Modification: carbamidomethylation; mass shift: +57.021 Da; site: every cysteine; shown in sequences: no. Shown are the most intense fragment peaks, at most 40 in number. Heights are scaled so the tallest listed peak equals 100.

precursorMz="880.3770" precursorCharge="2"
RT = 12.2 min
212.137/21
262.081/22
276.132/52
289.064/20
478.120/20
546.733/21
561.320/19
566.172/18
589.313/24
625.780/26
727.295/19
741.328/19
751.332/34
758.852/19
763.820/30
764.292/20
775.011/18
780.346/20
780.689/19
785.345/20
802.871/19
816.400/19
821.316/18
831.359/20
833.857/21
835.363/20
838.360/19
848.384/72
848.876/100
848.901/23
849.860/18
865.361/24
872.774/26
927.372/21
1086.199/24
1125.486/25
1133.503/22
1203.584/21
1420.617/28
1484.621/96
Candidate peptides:
  M[+15.9949]KPDFSSAESPEM[+15.9949]SGK, 60%
  none of these, 40%
Precursor neutral mass: 1758.739 Da
Annotation:
751.33	y7
848.38	parent-CH4SO++
1125.49	y11
1420.62	y14-CH4SO
1484.62	y14

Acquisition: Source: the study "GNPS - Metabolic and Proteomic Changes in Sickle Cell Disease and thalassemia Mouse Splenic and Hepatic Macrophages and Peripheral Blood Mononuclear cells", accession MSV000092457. Biological source: Mus musculus. The sample: material: spleen macrophages; health: beta-thalassemia; genotype: Hbbth3/+ (heterozygous beta1/beta2 globin deletion). Enzymatic digestion was performed using trypsin. Data acquired on timsTOF Pro 2.